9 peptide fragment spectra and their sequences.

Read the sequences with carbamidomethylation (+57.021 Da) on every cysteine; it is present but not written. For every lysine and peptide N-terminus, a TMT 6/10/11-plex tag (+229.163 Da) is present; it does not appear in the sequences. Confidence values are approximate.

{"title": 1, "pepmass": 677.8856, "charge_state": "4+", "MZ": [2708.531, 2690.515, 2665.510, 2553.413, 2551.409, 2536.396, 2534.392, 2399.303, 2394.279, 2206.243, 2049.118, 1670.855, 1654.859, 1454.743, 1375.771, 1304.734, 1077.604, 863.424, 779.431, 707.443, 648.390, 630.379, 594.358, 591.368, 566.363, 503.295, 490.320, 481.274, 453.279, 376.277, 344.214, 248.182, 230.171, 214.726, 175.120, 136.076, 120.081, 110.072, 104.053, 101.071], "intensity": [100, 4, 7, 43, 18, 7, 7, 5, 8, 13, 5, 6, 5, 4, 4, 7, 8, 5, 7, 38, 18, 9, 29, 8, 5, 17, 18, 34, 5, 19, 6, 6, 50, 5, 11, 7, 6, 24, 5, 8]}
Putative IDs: {"MTKEELNALKSTGDGTLGR": "fairly confident, 90%"}
Monoisotopic mass: 2707.5147 Da | Precursor error: -0.5 ppm | Explained intensity: 37% | Organism: Homo sapiens
Fragment annotation: immonium M (104.053); y1 (175.120); whole tag (230.171); y5 (503.295); y9 (863.424); b5 (1077.604); b7 (1304.734); b8 (1375.771); b14 (2206.243); p (2708.531)

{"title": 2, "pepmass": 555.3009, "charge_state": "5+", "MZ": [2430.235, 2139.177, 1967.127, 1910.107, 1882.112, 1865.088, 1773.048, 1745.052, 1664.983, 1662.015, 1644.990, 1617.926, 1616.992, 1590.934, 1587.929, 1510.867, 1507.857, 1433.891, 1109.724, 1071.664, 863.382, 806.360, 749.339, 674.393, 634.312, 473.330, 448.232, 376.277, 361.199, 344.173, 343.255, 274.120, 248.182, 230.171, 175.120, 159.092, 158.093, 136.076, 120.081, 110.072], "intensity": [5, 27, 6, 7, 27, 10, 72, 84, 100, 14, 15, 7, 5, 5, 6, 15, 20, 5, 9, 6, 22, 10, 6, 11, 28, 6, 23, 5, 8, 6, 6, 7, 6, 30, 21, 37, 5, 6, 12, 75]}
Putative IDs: {"LTTEFVKRPGGQHGGDWSWR": "confident, 99%"}
Monoisotopic mass: 2771.4662 Da | Precursor error: +0.7 ppm | Explained intensity: 72% | Organism: Homo sapiens
Fragment annotation: immonium H (110.072); immonium F (120.081); y1-NH3 (158.093); immonium W (159.092); y1 (175.120); whole tag (230.171); int WS (274.120); b1 (343.255); y2-NH3 (344.173); y2 (361.199); y3 (448.232); y4 (634.312); b4 (674.393); y5 (749.339); y6 (806.360); y7 (863.382); b8 (1433.891); a11 (1616.992); b11 (1644.990); a12 (1745.052); b12 (1773.048); a13 (1882.112); b13 (1910.107); b14 (1967.127); b16 (2139.177); y19 (2430.235)

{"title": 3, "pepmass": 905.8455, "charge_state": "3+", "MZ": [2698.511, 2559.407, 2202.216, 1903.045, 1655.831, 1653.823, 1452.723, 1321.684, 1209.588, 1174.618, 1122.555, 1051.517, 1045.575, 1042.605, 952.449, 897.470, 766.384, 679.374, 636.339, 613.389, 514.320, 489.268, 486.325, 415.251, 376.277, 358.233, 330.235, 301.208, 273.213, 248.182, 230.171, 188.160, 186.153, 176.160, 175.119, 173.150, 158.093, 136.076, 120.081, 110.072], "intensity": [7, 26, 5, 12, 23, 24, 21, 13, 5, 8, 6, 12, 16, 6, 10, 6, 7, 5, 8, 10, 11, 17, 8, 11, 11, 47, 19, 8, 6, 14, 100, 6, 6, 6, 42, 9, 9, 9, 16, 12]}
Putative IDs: {"ANVVAECTLKESAAINQILGR": "fairly confident, 90%"}
Monoisotopic mass: 2714.5155 Da | Precursor error: -0.3 ppm | Explained intensity: 38% | Organism: Homo sapiens
Fragment annotation: y1-NH3 (158.093); y1 (175.119); whole tag (230.171); a1 (273.213); b1 (301.208); b2 (415.251); a3 (486.325); b3 (514.320); b4 (613.389); y10 (1042.605); b14 (1903.045); y18 (2202.216)

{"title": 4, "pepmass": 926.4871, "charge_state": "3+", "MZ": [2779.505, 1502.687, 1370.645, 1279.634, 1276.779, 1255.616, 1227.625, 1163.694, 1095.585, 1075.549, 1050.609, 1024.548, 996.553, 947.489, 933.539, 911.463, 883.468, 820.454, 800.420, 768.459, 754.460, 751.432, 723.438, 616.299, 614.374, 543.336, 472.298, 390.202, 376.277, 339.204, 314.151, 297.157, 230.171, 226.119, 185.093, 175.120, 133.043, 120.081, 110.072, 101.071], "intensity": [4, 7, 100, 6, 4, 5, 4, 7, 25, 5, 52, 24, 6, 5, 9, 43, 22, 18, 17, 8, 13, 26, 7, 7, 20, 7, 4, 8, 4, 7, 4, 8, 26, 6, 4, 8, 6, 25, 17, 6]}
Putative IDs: {"IEAAHCLACDMLIPAQPQLLQR": "confident, 99%"}
Monoisotopic mass: 2776.4389 Da | Precursor error: +0.2 ppm | Explained intensity: 78% | Organism: Homo sapiens
Fragment annotation: immonium Q (101.071); immonium H (110.072); immonium C(cam) (133.043); y1 (175.120); int QP (226.119); whole tag (230.171); int PAQ (297.157); int PQL (339.204); b2 (472.298); b3 (543.336); b4 (614.374); a5 (723.438); b5 (751.432); y6 (754.460); a6 (883.468); b6 (911.463); a7 (996.553); b7 (1024.548); y9 (1050.609); b8 (1095.585); y10 (1163.694); a9 (1227.625); b9 (1255.616); y11 (1276.779); b10 (1370.645)

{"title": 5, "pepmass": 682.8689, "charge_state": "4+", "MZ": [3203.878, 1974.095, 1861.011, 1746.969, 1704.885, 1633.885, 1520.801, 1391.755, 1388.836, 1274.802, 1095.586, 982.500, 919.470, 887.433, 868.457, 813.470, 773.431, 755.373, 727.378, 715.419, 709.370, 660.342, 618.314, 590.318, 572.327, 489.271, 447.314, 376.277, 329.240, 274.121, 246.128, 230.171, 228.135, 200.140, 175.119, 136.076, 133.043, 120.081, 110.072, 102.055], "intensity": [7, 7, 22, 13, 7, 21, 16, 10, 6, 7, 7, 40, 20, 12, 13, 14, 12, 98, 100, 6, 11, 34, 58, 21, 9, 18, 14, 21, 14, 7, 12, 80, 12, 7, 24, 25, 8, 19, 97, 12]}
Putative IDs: {"VCEHLNLLEKDYFGLTYR": "confident, 99%"}
Monoisotopic mass: 2727.4460 Da | Precursor error: +0.2 ppm | Explained intensity: 82% | Organism: Homo sapiens
Fragment annotation: immonium E (102.055); immonium H (110.072); immonium F (120.081); immonium C(cam) (133.043); immonium Y (136.076); y1 (175.119); int LN-CO (200.140); int LN (228.135); whole tag (230.171); b1 (329.240); b2 (489.271); a3 (590.318); b3 (618.314); int LEKD (715.419); a4 (727.378); b4 (755.373); b5 (868.457); y7 (919.470); b6 (982.500); b7 (1095.586); y9 (1391.755); y10 (1520.801); y11 (1633.885); y12 (1746.969); y13 (1861.011); y14 (1974.095)

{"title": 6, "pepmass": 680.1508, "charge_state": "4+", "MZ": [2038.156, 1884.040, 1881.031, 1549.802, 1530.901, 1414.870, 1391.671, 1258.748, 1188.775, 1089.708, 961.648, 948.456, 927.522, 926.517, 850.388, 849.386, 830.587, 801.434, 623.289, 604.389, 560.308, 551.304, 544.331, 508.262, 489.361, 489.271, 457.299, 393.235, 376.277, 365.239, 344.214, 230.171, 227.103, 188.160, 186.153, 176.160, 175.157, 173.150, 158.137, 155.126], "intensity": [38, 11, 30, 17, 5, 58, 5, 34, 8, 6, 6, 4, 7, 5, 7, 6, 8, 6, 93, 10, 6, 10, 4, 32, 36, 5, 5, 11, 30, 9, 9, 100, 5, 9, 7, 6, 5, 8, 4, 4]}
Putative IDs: {"NISQELNMEQKNPKK": "fairly confident, 90%"}
Monoisotopic mass: 2716.5717 Da | Precursor error: +0.9 ppm | Explained intensity: 24% | Organism: Homo sapiens
Fragment annotation: whole tag (230.171); b1 (344.214); y1 (376.277); b2 (457.299); b3 (544.331); b5 (801.434); y3 (830.587)

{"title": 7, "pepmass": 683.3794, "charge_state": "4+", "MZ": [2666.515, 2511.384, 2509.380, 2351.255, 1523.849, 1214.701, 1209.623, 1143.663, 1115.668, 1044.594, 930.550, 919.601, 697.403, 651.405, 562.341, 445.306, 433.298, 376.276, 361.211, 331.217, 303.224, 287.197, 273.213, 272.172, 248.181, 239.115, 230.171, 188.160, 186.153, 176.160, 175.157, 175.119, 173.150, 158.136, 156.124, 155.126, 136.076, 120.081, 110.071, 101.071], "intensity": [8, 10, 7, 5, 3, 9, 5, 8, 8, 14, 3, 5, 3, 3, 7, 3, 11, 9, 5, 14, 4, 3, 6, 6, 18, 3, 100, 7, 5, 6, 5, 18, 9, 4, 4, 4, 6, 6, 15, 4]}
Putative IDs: {"MM(+15.99)KENVAFEQEKEGK": "fairly confident, 85%", "M(+15.99)MKENVAFEQEKEGK": "doubtful, 5%"}
Positional isomers that this scan does not fully resolve.
Monoisotopic mass: 2729.4903 Da | Precursor error: -0.7 ppm | Explained intensity: 49% | Organism: Homo sapiens
Fragment annotation under the best match: immonium Q (101.071); immonium F (120.081); whole tag (230.171); b1 (361.211); y1 (376.276); y2 (433.298); y3 (562.341); y4 (919.601); b4-CH4SO (930.550); b5-CH4SO (1044.594); b6-CH4SO (1143.663); b7-CH4SO (1214.701); y9 (1523.849)

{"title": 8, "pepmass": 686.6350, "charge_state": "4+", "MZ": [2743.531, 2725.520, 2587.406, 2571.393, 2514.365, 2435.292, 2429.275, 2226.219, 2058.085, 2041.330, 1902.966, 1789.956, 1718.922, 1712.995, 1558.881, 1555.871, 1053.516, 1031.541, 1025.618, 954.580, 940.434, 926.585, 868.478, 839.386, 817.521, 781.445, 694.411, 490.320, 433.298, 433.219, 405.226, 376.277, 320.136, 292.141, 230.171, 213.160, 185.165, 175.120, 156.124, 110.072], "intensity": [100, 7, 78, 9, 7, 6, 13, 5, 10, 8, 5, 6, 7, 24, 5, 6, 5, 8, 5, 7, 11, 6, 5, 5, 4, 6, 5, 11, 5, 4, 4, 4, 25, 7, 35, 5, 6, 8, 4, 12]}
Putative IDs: {"TEKHASQKDYSSGFGGK": "confident, 99%"}
Monoisotopic mass: 2742.5112 Da | Precursor error: -0.1 ppm | Explained intensity: 51% | Organism: Homo sapiens
Fragment annotation: immonium H (110.072); whole tag (230.171); y1 (376.277); y2 (433.298); y3 (490.320); y5 (694.411); y6 (781.445); b3 (817.521); y7 (868.478); a4 (926.585); b4 (954.580); b5 (1025.618); y8 (1031.541); b9 (1712.995); y12 (1718.922); y13 (1789.956); p (2743.531)

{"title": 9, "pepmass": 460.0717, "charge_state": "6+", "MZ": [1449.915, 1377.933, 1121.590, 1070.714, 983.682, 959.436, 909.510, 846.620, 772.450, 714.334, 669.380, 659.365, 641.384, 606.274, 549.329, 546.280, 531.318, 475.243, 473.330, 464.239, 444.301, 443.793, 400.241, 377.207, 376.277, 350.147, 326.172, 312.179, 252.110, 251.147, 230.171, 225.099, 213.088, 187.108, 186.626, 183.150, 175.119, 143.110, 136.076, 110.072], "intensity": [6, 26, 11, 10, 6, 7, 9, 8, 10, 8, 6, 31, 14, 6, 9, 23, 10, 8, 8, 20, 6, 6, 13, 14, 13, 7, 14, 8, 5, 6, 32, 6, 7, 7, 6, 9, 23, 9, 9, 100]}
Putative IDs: {"M(+15.99)SIASSHGGHPLDVPDHIIAYHR": "fairly confident, 90%"}
Monoisotopic mass: 2754.3863 Da | Precursor error: +0.1 ppm | Explained intensity: 67% | Organism: Homo sapiens
Fragment annotation: immonium H (110.072); immonium Y (136.076); y1 (175.119); int PD (213.088); int SH (225.099); whole tag (230.171); int HGG (252.110); y2 (312.179); int PLD (326.172); int PDH (350.147); b1 (377.207); b2-CH4SO (400.241); b2 (464.239); y3 (475.243); y4 (546.280); a3 (549.329); y5 (659.365); y6 (772.450); y7 (909.510); y9 (1121.590)

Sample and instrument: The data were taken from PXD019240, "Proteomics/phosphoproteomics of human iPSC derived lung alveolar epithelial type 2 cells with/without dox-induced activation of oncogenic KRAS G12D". The material is from Homo sapiens. Protease used: trypsin. What were the spectra measured on? Q Exactive HF-X. These are deconvoluted peaks, so an ion of higher charge, the precursor included, can appear at its 1+ m/z.